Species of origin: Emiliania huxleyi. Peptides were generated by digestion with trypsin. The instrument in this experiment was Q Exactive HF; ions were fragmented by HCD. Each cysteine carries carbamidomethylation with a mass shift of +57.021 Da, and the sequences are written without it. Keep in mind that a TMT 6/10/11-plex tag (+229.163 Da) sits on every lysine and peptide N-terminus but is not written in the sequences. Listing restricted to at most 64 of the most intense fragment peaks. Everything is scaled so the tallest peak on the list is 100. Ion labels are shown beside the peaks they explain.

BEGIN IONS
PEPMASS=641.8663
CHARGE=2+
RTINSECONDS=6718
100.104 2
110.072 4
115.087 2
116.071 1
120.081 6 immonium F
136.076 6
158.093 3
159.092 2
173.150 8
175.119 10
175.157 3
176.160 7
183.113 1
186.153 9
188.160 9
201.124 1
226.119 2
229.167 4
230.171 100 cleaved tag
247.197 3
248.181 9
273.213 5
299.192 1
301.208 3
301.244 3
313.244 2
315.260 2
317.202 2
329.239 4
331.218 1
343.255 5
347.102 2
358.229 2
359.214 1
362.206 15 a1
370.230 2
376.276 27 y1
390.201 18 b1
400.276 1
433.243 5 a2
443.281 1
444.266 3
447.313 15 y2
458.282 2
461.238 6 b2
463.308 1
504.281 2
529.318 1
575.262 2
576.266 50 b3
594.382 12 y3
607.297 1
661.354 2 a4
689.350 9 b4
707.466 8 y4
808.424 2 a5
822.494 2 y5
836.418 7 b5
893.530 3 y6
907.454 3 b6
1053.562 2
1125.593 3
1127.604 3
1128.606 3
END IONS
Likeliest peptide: CADIFAK
P(correct): 99%
Elemental formula: C52[13C]8H97N11[15N]2O15S; Calculated monoisotopic mass: 1281.7157 Da; Precursor mass error: +1.8 ppm; Share of listed intensity explained: 66%; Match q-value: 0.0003; Observed mass: 1281.718 Da; Residues whose order the peaks leave open: none